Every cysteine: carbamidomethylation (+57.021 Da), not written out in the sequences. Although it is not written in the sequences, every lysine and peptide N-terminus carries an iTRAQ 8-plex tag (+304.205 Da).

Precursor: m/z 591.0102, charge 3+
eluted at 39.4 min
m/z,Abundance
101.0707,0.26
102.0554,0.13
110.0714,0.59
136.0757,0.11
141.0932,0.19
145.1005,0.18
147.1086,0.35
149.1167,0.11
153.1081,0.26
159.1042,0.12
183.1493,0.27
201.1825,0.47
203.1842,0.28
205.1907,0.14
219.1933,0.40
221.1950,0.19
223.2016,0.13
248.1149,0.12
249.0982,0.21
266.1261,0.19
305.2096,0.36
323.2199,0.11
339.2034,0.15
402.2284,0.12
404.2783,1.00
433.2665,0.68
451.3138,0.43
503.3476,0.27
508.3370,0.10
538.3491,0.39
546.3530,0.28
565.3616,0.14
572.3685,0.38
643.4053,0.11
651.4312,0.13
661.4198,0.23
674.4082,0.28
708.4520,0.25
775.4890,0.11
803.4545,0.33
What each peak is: 451.31: y1 | 538.35: y2 | 651.43: y3 | 708.45: y4 | 433.27: b1 | 546.35: b2 | 674.41: b3 | 803.45: b4 | 101.07: imm Q | 102.06: imm E | 305.21: tag ion
Rank 1: QLQEM[Oxidation]LGLSK, secure
Modifications: oxidation on M5; Elemental formula: C63[13C]14H135N19[15N]2O23S; Monoisotopic mass: 1770.0171 Da; Precursor error: -4.7 ppm; Intensity explained: 33%; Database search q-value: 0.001; Residues whose order the peaks leave open: M5-L6

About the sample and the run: The sample comes from Capra hircus. Conditions of this sample: strain: Anhui white goat; material: ovary; itraq mix: prepubertal and pubertal ovaries. Enzyme used for proteolysis: trypsin. The data come from Q Exactive HF.